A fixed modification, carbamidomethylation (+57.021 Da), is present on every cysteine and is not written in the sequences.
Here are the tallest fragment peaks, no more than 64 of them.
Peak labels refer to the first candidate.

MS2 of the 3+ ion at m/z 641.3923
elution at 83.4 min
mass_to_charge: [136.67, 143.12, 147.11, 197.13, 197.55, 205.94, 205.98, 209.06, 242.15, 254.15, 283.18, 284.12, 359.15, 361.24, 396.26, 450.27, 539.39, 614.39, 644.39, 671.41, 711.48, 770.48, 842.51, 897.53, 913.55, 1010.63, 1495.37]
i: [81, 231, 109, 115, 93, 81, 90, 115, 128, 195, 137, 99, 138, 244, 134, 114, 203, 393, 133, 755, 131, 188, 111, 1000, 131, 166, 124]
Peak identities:
147.11,y1
361.24,y3
614.39,y6
671.41,y7
770.48,y8
539.39,b5
711.48,b7
897.53,b9
1010.63,b10
242.15,int. AAV
254.15,int. VGP
359.15,int. TAAD
Candidates, best first:
* KLLALTAADIAAVGPGVLTK, probability 90%
PTMs: none
Backbone bonds with an ion: 9 of 19
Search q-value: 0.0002
Residues the ladder does not order: K1-L5, T6-A7, A8-D9, P15-V17, L18-T19

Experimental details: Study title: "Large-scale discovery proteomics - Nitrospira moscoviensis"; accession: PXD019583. The sample analysed here came from Nitrospira moscoviensis. Proteins were subjected to digestion with trypsin. The experiment used Q Exactive as its mass spectrometer.